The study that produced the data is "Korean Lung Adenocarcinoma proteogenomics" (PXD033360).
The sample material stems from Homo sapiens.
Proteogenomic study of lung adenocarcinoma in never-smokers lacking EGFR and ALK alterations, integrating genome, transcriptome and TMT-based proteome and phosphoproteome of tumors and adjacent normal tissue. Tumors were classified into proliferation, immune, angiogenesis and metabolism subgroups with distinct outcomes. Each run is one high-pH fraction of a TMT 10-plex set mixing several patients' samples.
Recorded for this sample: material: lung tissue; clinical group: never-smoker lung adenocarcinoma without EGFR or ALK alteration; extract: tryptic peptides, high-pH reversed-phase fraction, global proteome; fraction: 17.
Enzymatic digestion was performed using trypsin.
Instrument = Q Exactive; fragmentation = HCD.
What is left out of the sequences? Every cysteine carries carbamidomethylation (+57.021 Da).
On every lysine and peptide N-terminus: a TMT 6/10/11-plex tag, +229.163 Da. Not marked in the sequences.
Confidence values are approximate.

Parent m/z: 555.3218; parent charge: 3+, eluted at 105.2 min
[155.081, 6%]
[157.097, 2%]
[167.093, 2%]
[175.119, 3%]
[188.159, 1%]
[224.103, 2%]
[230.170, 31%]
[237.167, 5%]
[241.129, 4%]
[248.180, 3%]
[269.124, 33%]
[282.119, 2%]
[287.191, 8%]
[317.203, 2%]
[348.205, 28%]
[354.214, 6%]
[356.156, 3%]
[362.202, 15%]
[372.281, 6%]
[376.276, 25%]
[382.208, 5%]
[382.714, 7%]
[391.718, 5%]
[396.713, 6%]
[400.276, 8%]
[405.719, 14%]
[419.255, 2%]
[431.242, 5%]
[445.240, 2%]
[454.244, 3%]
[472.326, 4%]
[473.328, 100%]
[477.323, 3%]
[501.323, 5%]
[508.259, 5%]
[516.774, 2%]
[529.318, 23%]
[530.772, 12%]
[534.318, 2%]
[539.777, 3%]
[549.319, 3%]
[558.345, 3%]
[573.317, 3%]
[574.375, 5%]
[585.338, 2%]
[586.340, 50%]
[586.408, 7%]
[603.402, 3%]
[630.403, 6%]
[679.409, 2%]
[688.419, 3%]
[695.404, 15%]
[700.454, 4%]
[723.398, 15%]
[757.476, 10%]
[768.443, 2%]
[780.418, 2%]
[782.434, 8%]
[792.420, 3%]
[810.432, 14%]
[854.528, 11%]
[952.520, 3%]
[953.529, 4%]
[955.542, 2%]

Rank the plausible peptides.
1) GIEGHSPGNLPK 99%

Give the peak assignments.
- y1, 376.276
- y2, 473.328
- y2^2, 237.167
- y3, 586.408
- y4, 700.454
- y5, 757.476
- y6, 854.528
- b1, 287.191
- b2, 400.276
- b3, 529.318
- b4, 586.340
- b5, 723.398
- b5^2, 362.202
- b6, 810.432
- b6^2, 405.719
- b7^2, 454.244
- b9^2, 539.777
- y6-NH3^2, 419.255
- b6-H2O, 792.420
- b6-H2O^2, 396.713
- b7-H2O^2, 445.240
- b9-H2O^2, 530.772
- a2, 372.281
- a3, 501.323
- a4, 558.345
- a5, 695.404
- a6, 782.434
- prec-H2O^3, 549.319
- internal PG, 155.081
- internal PGN, 269.124
- internal GHS, 282.119
- internal SPGN, 356.156
- internal PGNL, 382.208
- whole tag, 230.170